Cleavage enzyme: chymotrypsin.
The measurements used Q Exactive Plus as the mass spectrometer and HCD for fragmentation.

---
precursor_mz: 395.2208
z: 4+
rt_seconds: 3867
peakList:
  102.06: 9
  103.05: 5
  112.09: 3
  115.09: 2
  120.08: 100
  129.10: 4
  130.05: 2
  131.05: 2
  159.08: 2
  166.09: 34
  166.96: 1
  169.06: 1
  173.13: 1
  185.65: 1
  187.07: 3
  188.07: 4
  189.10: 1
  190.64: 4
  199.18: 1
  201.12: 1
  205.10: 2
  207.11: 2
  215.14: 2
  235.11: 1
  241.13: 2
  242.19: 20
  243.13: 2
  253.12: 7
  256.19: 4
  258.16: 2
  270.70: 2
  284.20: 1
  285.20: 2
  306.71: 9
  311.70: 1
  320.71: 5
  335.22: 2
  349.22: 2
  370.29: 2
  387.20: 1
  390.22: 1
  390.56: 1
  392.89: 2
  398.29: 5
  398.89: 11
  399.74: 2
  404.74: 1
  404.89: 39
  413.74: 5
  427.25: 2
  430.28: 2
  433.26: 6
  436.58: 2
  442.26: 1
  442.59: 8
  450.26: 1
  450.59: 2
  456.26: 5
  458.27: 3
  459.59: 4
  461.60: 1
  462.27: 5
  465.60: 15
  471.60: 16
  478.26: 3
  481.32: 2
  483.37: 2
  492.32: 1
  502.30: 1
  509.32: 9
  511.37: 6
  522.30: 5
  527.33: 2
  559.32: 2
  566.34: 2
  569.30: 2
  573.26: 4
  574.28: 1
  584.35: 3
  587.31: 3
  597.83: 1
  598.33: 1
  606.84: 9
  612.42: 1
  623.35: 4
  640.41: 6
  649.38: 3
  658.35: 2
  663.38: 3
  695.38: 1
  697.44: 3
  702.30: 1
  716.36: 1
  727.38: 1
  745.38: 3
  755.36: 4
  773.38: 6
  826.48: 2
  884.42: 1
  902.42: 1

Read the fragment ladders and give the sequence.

Given a precursor m/z of 395.2208 and a charge of 4+, the neutral mass equals 1576.854 Da.

y series, read from the C-terminus, starting from water plus a proton (19.018):
y1 166.09: +147.07 = F
y2 253.12: +87.03 = S
y4 522.30: +269.18 = a gap consistent with L/I + R
y5 623.35: +101.05 = T
What remains between the final y ion and the whole peptide (MH+)? 954.51 = a stretch of undetermined residues

b fragments, read from the N-terminus, starting with one proton (1.007):
b2 285.20: +284.19 = a gap consistent with K + R
b3 398.29: +113.09 = L/I
b4 511.37: +113.08 = L/I
b5 640.41: +129.04 = E
b6 697.44: +57.03 = G
b7 826.48: +129.04 = E

Given the precursor mass, the b ion at 826.48 and the y ion at 623.35 break bonds that are 129.04 apart: E

Reading, N- to C-terminus: [284.19]LLEGEET[269.18]SF (unresolved stretches are given as masses). L stands for leucine or isoleucine, which have the same mass.

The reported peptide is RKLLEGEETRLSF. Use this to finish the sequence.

284.19 Da is RK, whose residues add up to 284.196.
269.18 Da is RL, whose residues add up to 269.185.
Its calculated mass is 1576.857 Da, and the precursor gives 1576.854.

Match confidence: confident, 99%
Identified fragments:
  166.09 y1
  253.12 y2
  522.30 y4
  623.35 y5
  285.20 b2
  398.29 b3
  511.37 b4
  256.19 b4^2+
  640.41 b5
  320.71 b5^2+
  697.44 b6
  349.22 b6^2+
  826.48 b7
  413.74 b7^2+
  478.26 b8^2+
  606.84 b10^2+
  404.89 b10^3+
  663.38 b11^2+
  442.59 b11^3+
  471.60 b12^3+
  235.11 y2-H2O
  190.64 b3-H2O^2+
  311.70 b5-H2O^2+
  597.83 b10-H2O^2+
  598.33 b10-NH3^2+
  370.29 a3
  483.37 a4
  612.42 a5
  159.08 int EG-CO
  169.06 int EG-H2O
  173.13 int LS-CO
  187.07 int EG
  201.12 int LS
  215.14 int LE-CO
  243.13 int LE
  258.16 int TR
  387.20 int ETR
  458.27 int TRLS
  102.06 immonium E
  112.09 immonium R-NH3
  120.08 immonium F